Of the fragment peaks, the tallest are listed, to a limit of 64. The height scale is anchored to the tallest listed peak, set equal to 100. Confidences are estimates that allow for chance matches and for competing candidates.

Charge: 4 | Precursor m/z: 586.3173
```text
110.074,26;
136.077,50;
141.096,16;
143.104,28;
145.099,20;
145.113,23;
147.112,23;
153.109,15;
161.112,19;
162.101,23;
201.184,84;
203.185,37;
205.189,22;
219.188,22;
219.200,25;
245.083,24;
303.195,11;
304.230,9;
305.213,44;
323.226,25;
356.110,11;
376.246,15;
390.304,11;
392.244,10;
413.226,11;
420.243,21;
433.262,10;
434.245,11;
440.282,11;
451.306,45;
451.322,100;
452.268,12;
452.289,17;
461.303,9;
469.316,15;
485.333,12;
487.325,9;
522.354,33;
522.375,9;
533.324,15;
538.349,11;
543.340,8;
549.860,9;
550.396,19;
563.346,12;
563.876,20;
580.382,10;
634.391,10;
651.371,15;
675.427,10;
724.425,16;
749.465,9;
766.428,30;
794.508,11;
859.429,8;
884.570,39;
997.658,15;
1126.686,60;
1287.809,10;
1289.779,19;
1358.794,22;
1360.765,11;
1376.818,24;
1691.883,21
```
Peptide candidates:
  (+304.21)-FK(+304.21)LEYSAEDEAK(+304.21) [confident, 99%]
Formula: C85[13C]21H168N23[15N]3O32; Calculated mass: 2341.2934 Da; Backbone bonds with an ion: 11 of 11; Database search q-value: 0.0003
Marked peaks:
136.077 imm(Y)
305.213 tag ion
451.322 y1
452.289 b1
522.354 y2
724.425 b7²⁺
766.428 y4
884.570 b2
997.658 b3
1126.686 b4
1289.779 b5
1358.794 b6-H2O
1376.818 b6
1691.883 b9

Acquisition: Species of origin: Arachis hypogaea. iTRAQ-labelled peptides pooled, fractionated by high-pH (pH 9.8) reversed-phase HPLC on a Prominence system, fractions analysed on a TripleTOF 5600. Sample conditions: run type: fraction series; material: shell; extract: high-pH reversed-phase peptide fraction; itraq channels: mixed treatment conditions. Protease: trypsin. Data were collected on TripleTOF 5600.